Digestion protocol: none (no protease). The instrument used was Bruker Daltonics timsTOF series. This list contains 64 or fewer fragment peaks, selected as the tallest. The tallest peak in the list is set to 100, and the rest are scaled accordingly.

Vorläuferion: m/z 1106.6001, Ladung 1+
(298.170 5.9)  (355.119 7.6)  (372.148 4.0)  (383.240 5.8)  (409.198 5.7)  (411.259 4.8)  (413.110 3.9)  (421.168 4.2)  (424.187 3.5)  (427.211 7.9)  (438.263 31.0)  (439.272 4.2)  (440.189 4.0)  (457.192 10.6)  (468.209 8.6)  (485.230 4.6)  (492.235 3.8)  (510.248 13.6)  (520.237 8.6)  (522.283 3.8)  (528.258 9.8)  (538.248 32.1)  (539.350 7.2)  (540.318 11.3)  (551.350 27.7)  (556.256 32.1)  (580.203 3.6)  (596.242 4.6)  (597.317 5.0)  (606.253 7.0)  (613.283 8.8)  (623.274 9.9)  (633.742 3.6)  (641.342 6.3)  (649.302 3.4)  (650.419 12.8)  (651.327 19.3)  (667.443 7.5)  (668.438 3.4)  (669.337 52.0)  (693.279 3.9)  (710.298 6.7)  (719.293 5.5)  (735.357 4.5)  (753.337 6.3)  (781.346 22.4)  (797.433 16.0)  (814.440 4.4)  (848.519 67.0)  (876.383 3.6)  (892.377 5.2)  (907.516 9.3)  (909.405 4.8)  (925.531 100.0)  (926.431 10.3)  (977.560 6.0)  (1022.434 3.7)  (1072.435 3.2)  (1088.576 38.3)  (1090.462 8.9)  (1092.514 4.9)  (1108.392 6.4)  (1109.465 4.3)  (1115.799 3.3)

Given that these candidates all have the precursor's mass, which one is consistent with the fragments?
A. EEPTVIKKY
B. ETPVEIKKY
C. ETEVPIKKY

A (EEPTVIKKY). The number of matched b and y ions is 10 for A, 8 for B and 7 for C.

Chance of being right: 0.99
Assigned peaks:
298.170	int(PTV)
411.259	int(PTVI)
427.211	int(EPTV)
438.263	y3
439.272	y3 iso1
457.192	b4
528.258	a5
538.248	b5-H2O
539.350	int(PTVIK)
551.350	y4
556.256	b5
641.342	a6
650.419	y5
651.327	b6-H2O
667.443	int(PTVIKK)
668.438	int(PTVIKK) iso1
669.337	b6
797.433	b7
848.519	y7
907.516	b8-H2O
925.531	b8
977.560	y8